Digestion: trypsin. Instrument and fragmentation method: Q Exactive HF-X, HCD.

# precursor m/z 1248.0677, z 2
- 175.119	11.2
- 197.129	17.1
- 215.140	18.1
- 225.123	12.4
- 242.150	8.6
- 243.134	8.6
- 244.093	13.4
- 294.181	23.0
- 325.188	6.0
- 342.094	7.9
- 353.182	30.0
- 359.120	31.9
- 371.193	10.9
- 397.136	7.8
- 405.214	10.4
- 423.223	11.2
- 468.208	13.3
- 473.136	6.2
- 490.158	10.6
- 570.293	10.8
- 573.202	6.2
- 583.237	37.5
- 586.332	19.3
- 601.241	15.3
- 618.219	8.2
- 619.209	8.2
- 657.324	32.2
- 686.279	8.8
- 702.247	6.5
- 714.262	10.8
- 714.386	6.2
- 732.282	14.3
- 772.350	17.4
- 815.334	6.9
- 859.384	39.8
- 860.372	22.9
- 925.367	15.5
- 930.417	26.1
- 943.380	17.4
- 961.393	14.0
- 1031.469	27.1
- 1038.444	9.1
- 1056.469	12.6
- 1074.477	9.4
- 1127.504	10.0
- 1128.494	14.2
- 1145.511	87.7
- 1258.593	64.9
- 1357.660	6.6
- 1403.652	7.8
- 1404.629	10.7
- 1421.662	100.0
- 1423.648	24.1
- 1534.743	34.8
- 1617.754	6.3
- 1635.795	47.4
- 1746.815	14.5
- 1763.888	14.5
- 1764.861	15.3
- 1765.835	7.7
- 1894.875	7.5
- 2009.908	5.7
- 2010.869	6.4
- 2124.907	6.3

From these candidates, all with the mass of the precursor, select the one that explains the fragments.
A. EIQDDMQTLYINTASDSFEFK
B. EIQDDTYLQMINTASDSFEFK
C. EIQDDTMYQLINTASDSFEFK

The peptide is EIQDDMQTLYINTASDSFEFK (A). Number of matched b and y ions: 21 for A, 16 for B and 16 for C.

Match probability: 99%
Peak assignments: 215.14: a2; 225.12: b2-H2O; 242.15: internal-IQ; 243.13: b2; 244.09: internal-QD; 294.18: y2; 353.18: b3-H2O; 359.12: internal-QDD; 371.19: b3; 405.21: y3-H2O; 423.22: y3; 468.21: b4-H2O; 490.16: internal-QDDM; 570.29: y4; 583.24: b5-H2O; 601.24: b5; 657.32: y5; 732.28: b6; 772.35: y6; 859.38: y7; 930.42: y8; 943.38: b8-H2O; 961.39: b8; 1031.47: y9; 1056.47: b9-H2O; 1074.48: b9; 1127.50: y10-H2O; 1128.49: y10-NH3; 1145.51: y10; 1258.59: y11; 1403.65: y12-H2O; 1404.63: y12-NH3; 1421.66: y12; 1534.74: y13; 1635.80: y14; 1746.82: y15-NH3; 1894.88: y16; 2009.91: y17